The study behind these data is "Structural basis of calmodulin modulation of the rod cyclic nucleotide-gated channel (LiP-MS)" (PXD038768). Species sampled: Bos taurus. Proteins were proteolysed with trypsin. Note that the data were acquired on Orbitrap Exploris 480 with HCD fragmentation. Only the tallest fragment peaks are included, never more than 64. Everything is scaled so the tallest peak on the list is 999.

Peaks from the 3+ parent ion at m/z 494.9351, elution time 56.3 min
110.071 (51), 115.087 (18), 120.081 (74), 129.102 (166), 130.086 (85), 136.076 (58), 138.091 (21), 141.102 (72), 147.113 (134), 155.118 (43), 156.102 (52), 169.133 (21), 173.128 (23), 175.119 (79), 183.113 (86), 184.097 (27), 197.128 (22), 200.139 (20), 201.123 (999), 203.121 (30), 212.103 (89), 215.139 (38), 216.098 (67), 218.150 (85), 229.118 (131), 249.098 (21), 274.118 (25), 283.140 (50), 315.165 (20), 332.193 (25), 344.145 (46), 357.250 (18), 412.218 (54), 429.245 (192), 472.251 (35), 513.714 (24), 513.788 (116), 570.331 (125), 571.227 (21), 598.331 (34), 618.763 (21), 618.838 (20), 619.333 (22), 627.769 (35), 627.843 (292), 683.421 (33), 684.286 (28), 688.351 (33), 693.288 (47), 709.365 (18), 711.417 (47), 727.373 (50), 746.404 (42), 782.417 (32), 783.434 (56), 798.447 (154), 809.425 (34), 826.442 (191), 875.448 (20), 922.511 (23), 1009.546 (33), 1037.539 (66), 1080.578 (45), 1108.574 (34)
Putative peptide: DLDISRPGTVPNAK
Confidence: firm, 99%
Modifications: none
Monoisotopic mass: 1481.7838 Da
Share of listed intensity explained: 61%
Bond coverage: 8 of 13
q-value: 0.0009
From protein: NDRG family member 4 (NDRG4, A0AAA9SKQ0)
Neutral mass: 1481.783 Da
Order taken from the database: D1-L2, S5-R6, P7-V10
Annotated peaks: 201.123 [a2] | 627.843 [y12 2+] | 429.245 [y4] | 129.102 [y1-H2O] | 147.113 [y1] | 229.118 [b2] | 570.331 [y11 2+] | 513.788 [y10 2+] | 212.103 [PN internal] | 218.150 [y2] | 130.086 [y1-NH3] | 783.434 [y8] | 412.218 [y4-NH3] | 283.140 [PNA internal] | 344.145 [b3] | 472.251 [DISR internal] | 1009.546 [y10-NH3] | 332.193 [y3] | 922.511 [y9-NH3] | 197.128 [VP internal] | 619.333 [y12-NH3 2+] | 169.133 [VP-CO internal] | 315.165 [y3-NH3] | 618.838 [y12-H2O 2+] | 200.139 [y2-H2O]